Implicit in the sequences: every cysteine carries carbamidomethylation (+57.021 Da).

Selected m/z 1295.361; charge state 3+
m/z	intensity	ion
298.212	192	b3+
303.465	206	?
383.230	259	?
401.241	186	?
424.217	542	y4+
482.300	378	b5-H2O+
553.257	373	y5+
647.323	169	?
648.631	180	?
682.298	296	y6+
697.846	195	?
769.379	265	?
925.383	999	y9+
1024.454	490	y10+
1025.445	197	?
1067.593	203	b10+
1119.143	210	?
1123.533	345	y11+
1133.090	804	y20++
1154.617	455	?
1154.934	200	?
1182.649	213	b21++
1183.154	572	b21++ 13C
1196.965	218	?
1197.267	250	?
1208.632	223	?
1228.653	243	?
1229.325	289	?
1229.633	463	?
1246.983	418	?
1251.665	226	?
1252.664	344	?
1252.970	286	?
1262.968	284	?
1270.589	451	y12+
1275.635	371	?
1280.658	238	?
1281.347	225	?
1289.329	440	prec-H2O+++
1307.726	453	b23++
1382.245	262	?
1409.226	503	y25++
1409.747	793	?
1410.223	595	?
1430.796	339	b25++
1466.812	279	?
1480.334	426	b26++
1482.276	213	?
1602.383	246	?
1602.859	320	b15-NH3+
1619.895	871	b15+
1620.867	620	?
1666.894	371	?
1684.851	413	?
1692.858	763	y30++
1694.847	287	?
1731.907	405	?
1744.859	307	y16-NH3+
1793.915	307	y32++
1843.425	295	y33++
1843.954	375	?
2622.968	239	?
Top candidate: VVVTTPELLDRIPADRLPHLQHIFVVGGEEEYGGK (confidence 90%)
Mods: none | Elemental formula: C176H279N47O52 | Monoisotopic mass: 3883.0632 Da | Share of listed intensity explained: 48% | Backbone bonds with an ion: 13 of 34 | Protein match: acetate--CoA ligase (BATR1942_12650, A0ABM5M020) | Protein positions: 149-183 | Organism: Bacillus atrophaeus | Neutral mass: 3883.061 Da

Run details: The material is from Bacillus atrophaeus ATCC 9372. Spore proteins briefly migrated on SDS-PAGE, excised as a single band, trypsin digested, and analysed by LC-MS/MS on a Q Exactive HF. Sample details: strain: ATCC 9372; material: spores; extract: SDS-PAGE single band, trypsin digest. Digested with trypsin. Acquisition instrument: Q Exactive HF.